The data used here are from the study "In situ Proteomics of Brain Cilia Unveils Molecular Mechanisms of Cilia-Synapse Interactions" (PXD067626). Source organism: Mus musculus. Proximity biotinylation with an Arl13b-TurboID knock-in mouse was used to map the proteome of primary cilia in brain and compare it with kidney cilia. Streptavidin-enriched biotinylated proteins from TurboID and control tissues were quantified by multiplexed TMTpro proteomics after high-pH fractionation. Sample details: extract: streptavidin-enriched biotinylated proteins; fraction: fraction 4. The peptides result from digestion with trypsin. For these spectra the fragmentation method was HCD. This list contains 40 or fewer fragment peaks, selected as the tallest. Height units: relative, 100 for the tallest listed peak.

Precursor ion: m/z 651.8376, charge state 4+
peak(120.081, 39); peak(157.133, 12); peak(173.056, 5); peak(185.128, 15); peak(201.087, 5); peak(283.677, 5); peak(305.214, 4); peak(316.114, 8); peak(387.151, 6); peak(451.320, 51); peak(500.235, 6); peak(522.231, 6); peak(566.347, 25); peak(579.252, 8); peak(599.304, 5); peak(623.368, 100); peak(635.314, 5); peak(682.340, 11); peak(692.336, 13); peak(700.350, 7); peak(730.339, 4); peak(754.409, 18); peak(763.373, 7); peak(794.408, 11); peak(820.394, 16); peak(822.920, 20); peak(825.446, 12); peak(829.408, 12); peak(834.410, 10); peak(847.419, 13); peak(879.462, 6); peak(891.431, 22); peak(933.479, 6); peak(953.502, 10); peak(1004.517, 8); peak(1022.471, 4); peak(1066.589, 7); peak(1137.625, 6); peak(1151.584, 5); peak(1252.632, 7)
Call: LAAEDVTFIGPDTHAIQAMGDK[+304.2071] [99%]
PTMs: a TMTpro tag on K22
Matched intensity: 80%
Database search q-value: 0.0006
From protein: Propionyl-CoA carboxylase alpha chain, mitochondrial (Pcca, Q91ZA3)
Residues: 152-173
Protein's organism: Mus musculus
Measured neutral mass: 2603.321 Da
Order not fixed by the main ion series: L1-A2, A3-D5, P11-H14
Explained peaks:
623.368: y(3)
451.320: y(1)
120.081: Imm-F
566.347: y(2)
822.920: y(13) 2+
754.409: y(4)
185.128: b(2)
847.419: b(8)
825.446: y(5)
157.133: a(2)
829.408: b(8)-H2O
794.408: y(12) 2+
682.340: b(7)-H2O
953.502: y(6)
316.114: internal-AED
700.350: b(7)
1066.589: y(7)
522.231: internal-PDTHA
500.235: b(5)
1137.625: y(8)
879.462: y(14) 2+
387.151: internal-AAED
201.087: internal-AE
283.677: y(2) 2+
635.314: internal-PDTHAI
173.056: internal-GD
599.304: b(6)
305.214: cleaved tag